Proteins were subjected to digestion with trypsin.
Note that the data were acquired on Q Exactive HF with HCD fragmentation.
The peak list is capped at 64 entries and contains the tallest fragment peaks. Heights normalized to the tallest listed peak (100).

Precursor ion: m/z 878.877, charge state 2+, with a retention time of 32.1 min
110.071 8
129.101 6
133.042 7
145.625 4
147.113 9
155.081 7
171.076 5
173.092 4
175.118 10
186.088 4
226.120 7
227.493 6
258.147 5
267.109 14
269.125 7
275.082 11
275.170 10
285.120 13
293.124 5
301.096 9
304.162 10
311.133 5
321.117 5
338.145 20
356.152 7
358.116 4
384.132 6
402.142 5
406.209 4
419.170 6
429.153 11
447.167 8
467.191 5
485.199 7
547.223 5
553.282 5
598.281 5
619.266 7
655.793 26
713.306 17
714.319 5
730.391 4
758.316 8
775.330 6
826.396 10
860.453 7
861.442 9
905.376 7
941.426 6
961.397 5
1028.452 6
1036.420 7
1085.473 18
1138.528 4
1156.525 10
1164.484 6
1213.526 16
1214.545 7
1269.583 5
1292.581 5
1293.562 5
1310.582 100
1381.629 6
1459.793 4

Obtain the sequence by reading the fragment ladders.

The neutral mass of the precursor (m/z 878.877, 2+) is 1755.739 Da.

y ions, from the C-terminus, starting at water plus a proton (19.018):
y1 147.113: +128.095 = K
y2 275.170: +128.057 = Q
y3 406.209: +131.039 = M
y4 553.282: +147.073 = F
y5 713.306: +160.024 = C(+57.02)
y6 826.396: +113.090 = L/I
y7 941.426: +115.030 = D
y8 1028.452: +87.026 = S
y9 1085.473: +57.021 = G
y10 1156.525: +71.052 = A
y12 1310.582: +154.057 = possibly G + P
y13 1381.629: +71.047 = A
Last y ion to whole peptide (MH+): 375.12 = an unread stretch

For the b series, read from the N-terminus and start from a proton (1.007):
b(n) 275.082: +274.075 = possibly C(+57.02) + N
b(n) 447.167: +172.085 = possibly A + T

b 275.082 plus y 1381.629 differs from the neutral mass plus two protons by 101.04 = T

The steps fix {274.075}TA{154.057}AGSDLC[Carbamidomethyl]FMQK, where a mass stands for residues that they leave open. L = Leu or Ile.

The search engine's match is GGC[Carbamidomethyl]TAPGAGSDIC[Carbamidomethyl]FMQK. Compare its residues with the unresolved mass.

274.075 = GGC[Carbamidomethyl] (calculated 274.074)
154.057 = PG (calculated 154.074)
The whole peptide comes to 1755.738 Da, against 1755.739 measured.

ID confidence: almost certain
Identified fragments: 1310.58 [y12], 655.79 [y12 2+], 1085.47 [y9], 713.31 [y5], 1213.53 [y11], 275.08 [b3], 429.15 [b5-H2O], 275.17 [y2], 826.40 [y6], 1156.53 [y10], 147.11 [y1], 447.17 [b5], 155.08 [PG internal], 485.20 [PGAGSD internal], 133.04 [imm. C(cam)], 226.12 [APG internal], 419.17 [a5], 129.10 [y1-H2O], 941.43 [y7], 1381.63 [y13], 1028.45 [y8], 1293.56 [y12-NH3], 1292.58 [y12-H2O], 258.15 [y2-NH3], 553.28 [y4], 358.12 [b4-H2O], 173.09 [TA internal], 406.21 [y3], 186.09 [GAG internal]